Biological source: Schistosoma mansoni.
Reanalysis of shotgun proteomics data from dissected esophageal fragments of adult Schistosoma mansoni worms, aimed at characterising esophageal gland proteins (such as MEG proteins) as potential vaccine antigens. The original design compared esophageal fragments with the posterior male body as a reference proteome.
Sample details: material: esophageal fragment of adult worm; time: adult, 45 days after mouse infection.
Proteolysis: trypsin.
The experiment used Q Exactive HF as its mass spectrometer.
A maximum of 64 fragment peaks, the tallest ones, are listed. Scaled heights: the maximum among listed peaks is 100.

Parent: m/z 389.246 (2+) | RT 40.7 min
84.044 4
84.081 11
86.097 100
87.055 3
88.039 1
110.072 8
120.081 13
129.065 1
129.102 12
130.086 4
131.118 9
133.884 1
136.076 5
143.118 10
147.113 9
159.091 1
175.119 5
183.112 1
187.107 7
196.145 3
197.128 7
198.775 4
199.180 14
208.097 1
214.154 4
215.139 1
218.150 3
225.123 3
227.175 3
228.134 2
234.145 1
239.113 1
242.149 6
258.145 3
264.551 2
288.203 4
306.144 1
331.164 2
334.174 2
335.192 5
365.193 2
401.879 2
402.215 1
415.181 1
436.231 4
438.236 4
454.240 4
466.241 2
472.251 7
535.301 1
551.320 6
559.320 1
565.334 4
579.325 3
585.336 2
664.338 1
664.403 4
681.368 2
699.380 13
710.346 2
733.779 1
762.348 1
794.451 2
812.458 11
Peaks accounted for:
147.113 y1
218.150 y2
438.236 y4
551.320 y5
664.403 y6
227.175 b2
129.102 y1-H2O
130.086 y1-NH3
199.180 a2
334.174 IGY internal
84.081 imm(K-NH3)
86.097 imm(L/I)
136.076 imm(Y)
Best candidate: LLIGYAK (confidence 0.95)
Elemental formula: C38H64N8O9; Calculated mass: 776.4796 Da; Bond coverage: 5 of 6; Residues whose order the peaks leave open: G4-Y5
Apparently also in the isolation window: LQILNIHTSK, charge 3, m/z 389.57; its peaks: y2 234.145, b2 242.149, y3 335.192, y4 472.251, y5 585.336, y6 699.380, y7 812.458